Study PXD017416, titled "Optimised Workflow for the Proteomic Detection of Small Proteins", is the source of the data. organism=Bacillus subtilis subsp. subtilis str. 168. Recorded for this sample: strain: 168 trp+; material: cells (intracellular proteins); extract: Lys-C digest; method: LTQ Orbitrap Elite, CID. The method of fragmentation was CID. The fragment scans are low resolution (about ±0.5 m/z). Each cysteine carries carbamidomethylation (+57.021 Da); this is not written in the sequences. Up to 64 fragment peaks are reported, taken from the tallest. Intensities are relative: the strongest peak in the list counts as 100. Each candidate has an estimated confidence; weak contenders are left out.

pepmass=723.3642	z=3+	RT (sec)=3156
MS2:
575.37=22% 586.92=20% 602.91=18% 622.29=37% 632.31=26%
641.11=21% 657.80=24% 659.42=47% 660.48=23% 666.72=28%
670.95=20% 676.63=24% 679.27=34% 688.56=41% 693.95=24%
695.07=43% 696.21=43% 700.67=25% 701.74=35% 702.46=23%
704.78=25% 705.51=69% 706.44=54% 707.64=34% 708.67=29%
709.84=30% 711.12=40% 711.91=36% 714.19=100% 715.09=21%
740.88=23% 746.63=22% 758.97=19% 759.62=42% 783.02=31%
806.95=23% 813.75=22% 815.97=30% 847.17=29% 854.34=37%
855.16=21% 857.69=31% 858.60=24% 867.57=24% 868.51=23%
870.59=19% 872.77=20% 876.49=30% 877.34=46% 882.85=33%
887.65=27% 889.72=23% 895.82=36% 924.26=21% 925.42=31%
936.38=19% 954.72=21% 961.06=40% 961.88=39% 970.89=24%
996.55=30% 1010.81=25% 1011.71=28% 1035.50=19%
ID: EGYQTFQAAN[Deamidated]GLQALDIVTK
Posterior probability: 85%
Next best: n/a
PTMs: deamidation on N10
Elemental formula: C96H150N24O33
Matched intensity: 22%
Bonds covered: 8 of 19
Taxon: Bacillus subtilis
Neutral mass: 2167.071 Da
Order not fixed by the main ion series: E1-Q7, N10-L12, D16-V18, T19-K20
Fragment annotation:
575.37,y5
688.56,y6
759.62,y7
887.65,y8
586.92,y11++
622.29,y12++
854.34,b7
925.42,b8
996.55,b9
705.51,b13++
740.88,b14++
961.06,b18++